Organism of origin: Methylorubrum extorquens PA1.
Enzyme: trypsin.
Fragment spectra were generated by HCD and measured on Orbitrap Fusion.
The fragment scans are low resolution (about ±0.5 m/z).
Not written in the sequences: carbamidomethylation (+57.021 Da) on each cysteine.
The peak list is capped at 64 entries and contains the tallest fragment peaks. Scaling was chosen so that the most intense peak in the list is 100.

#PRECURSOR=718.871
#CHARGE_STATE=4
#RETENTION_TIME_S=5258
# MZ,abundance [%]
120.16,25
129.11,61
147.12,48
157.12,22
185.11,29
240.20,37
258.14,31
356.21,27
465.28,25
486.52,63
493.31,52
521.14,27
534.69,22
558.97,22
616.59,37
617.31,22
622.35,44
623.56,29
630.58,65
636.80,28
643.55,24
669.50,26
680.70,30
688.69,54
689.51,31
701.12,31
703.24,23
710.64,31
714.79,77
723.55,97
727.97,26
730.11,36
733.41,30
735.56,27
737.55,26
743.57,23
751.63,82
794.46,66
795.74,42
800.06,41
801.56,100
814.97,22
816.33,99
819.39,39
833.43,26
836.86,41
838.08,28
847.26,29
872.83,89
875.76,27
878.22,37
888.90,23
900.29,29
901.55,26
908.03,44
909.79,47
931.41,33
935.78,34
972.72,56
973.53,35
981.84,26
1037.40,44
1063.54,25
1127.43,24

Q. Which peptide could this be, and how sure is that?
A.
  [-17.0265]-QMLHEIGREPTPEELAEKLAMPLEK 0.99

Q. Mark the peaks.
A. {"y1": 147.12, "b3": 356.21, "a4 or y8 2+": 465.28, "y4": 486.52, "b4": 493.31, "y5": 617.31, "b5": 622.35, "p-H2O 4+": 714.79, "b6": 735.56, "y21 3+": 794.46, "y7": 801.56, "b14 2+": 816.33, "b15 2+": 872.83, "b16 2+": 908.03, "b24 3+": 909.79, "b17 2+": 972.72}

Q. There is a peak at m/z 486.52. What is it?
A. m/z 486.52 is due to y4, that is, the last 4 residues (PLEK), charge 1+.

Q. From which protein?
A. RNA polymerase sigma factor RpoD (rpoD, A0A2N9AYB8), residues 522 to 546.

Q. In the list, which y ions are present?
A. y1, y4, y5, y7 and y21.

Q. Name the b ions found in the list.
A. b3, b4, b5, b6, b14, b15, b16, b17 and b24.